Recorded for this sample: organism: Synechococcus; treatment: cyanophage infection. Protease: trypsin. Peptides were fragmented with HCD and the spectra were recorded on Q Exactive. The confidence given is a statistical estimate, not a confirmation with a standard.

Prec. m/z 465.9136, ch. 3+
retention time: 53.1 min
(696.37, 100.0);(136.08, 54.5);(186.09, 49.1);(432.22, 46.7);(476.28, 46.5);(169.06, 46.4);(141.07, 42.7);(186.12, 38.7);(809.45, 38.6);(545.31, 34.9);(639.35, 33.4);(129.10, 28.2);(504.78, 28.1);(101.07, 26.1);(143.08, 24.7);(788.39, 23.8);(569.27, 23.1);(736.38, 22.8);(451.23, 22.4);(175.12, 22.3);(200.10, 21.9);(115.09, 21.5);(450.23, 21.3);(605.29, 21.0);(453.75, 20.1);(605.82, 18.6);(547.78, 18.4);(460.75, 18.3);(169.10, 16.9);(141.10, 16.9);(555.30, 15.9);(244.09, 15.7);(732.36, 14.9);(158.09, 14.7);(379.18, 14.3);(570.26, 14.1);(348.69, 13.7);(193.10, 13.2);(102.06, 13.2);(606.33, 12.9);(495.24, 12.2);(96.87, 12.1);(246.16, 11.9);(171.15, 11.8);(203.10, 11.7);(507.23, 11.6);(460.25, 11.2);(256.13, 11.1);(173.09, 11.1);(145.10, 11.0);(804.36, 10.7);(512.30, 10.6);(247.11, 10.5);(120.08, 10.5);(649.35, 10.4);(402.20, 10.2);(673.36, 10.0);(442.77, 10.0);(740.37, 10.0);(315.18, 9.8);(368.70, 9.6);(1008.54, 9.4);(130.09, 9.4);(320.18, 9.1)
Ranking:
* ANTTAQIGYGSK(cam)K 70%
Precursor neutral mass: 1394.719 Da
Assignments:
| m/z | ion |
|---|---|
| 696.37 | y6 |
| 136.08 | imm Y |
| 186.09 | b2 |
| 476.28 | y4 |
| 169.06 | b2-NH3 |
| 809.45 | y7 |
| 639.35 | y5 |
| 129.10 | y1-H2O |
| 504.78 | y9++ |
| 101.07 | imm Q |
| 569.27 | b6-H2O |
| 200.10 | int(AQ) |
| 460.75 | y8-NH3++ |
| 555.30 | y10++ |
| 158.09 | a2 |
| 348.69 | y6++ |
| 203.10 | int(TT) |
| 173.09 | int(TA) |
| 145.10 | int(TA-CO) |
| 402.20 | int(TTAQ) |
| 1008.54 | y9 |
| 130.09 | y1-NH3 |
| 320.18 | y5++ |